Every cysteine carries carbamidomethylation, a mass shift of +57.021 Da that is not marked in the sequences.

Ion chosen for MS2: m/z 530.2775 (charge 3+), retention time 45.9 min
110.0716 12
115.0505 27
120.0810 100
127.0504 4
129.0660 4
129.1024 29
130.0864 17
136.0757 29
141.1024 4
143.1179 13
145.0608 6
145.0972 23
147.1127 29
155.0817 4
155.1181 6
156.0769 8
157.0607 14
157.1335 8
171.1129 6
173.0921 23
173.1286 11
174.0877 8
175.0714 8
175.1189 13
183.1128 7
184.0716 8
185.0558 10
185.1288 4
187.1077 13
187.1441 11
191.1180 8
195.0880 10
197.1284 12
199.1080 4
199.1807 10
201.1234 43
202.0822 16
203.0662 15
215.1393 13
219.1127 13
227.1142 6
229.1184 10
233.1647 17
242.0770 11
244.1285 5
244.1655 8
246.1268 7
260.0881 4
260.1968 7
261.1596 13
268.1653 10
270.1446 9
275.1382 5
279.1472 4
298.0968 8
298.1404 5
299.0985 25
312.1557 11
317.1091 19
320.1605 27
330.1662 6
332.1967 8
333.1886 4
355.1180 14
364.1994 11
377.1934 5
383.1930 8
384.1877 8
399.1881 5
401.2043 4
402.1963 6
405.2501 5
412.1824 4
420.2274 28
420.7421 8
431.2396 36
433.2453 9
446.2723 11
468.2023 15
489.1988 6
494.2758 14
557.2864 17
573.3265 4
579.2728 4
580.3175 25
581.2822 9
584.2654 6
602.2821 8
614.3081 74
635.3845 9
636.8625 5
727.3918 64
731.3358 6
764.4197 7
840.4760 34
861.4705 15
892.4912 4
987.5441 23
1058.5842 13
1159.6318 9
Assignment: GGSDITAFLLGHCLK
Confidence: very high, 99%
PTMs: only the fixed ones
Calculated mass: 1587.8079 Da
Mass error: +1.7 ppm
Share of listed intensity explained: 75%
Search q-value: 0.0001
Measured neutral mass: 1587.811 Da
Explained peaks: Imm-H = 110.0716; b2 = 115.0505; Imm-F = 120.0810; int GS-H2O = 127.0504; y1-H2O = 129.1024; y1-NH3 = 130.0864; int LG-CO = 143.1179; int GS = 145.0608; int TA-CO = 145.0972; y1 = 147.1127; int TA-H2O = 155.0817; int LG = 171.1129; int TA = 173.0921; a3 = 174.0877; int SD-CO = 175.0714; b3-H2O = 184.0716; int SD-H2O = 185.0558; int IT-CO = 187.1441; int AF-CO = 191.1180; int GH = 195.0880; int IT-H2O = 197.1284; int DI-CO = 201.1234; b3 = 202.0822; int SD = 203.0662; int IT = 215.1393; int AF = 219.1127; int DI = 229.1184; int FL-CO = 233.1647; int GSD-H2O = 242.0770; int GSD = 260.0881; y2 = 260.1968; int FL = 261.1596; y4²⁺ = 279.1472; int HC = 298.0968; b4-H2O = 299.0985; int DIT-H2O = 312.1557; b4 = 317.1091; int TAF = 320.1605; int DIT = 330.1662; int AFL = 332.1967; int GHC = 355.1180; y6²⁺ = 364.1994; int DITA = 401.2043; b5-H2O = 412.1824; y3 = 420.2274; y7²⁺ = 420.7421; int ITAF = 433.2453; int LGHC = 468.2023; y8²⁺ = 494.2758; y4 = 557.2864; y10²⁺ = 580.3175; b7-H2O = 584.2654; b7 = 602.2821; y5 = 614.3081; y11²⁺ = 636.8625; y6 = 727.3918; b8-H2O = 731.3358; y7 = 840.4760; y8 = 987.5441; y9 = 1058.5842; y10 = 1159.6318

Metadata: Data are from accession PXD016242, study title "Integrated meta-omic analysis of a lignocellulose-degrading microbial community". Recorded for this sample: organism: SEM1b microbial consortium (Ruminiclostridium thermocellum, Coprothermobacter proteolyticus, Methanothermobacter thermautotrophicus and others); material: cells from culture; medium: spruce cellulose medium; time: 23 h. Proteolysis: trypsin. Instrument: Q Exactive; fragmentation: HCD.